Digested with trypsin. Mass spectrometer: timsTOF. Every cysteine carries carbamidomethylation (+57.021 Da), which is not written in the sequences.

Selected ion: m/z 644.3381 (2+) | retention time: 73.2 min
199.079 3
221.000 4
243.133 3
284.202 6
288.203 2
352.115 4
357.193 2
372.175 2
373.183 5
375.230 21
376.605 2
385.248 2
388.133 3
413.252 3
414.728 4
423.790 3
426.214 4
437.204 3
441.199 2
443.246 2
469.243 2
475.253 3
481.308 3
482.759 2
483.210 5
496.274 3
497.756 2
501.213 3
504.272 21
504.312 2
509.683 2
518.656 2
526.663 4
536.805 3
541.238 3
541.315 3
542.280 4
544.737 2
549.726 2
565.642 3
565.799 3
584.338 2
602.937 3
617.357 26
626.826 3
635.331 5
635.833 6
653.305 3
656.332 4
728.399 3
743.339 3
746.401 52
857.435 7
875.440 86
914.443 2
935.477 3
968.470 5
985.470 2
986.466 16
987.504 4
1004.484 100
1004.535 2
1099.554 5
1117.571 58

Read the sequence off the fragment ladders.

Neutral precursor mass: 1286.662 Da, from m/z 644.3381 at charge 2+.

y series, C-terminal residue first, counted from water plus a proton (19.018):
y2 288.203: +269.185 = a gap (could be L/I + R, in either order)
y3 375.230: +87.027 = S
y4 504.272: +129.042 = E
y5 617.357: +113.085 = L/I
y6 746.401: +129.044 = E
y7 875.440: +129.039 = E
y8 1004.484: +129.044 = E
y9 1117.571: +113.087 = L/I
What is left from the last y ion to MH+: 170.10 = a gap (could be A + V, or G + L/I, in either order)

That gives [gap 170.10]LEEELES[gap 269.185]; these steps do not settle the rest. L = Leu or Ile.

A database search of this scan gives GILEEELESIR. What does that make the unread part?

GI weighs 170.106, for the gap of 170.10.
IR weighs 269.185, for the gap of 269.185.
Its calculated mass is 1286.672 Da, and the precursor gives 1286.662.

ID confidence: almost certain
Fragment annotation: y2 288.203, y3 375.230, y4 504.272, y5 617.357, y6 746.401, y7 875.440, y8 1004.484, y9 1117.571, b5 542.280, y6-H2O 728.399, y7-H2O 857.435, y8-H2O 986.466, y9-H2O 1099.554, b6-H2O 653.305, p-H2O++ 635.331, p-NH3++ 635.833, internal-LE 243.133, internal-LEE 372.175, internal-EEE 388.133, internal-LESI 443.246, internal-LEEE 501.213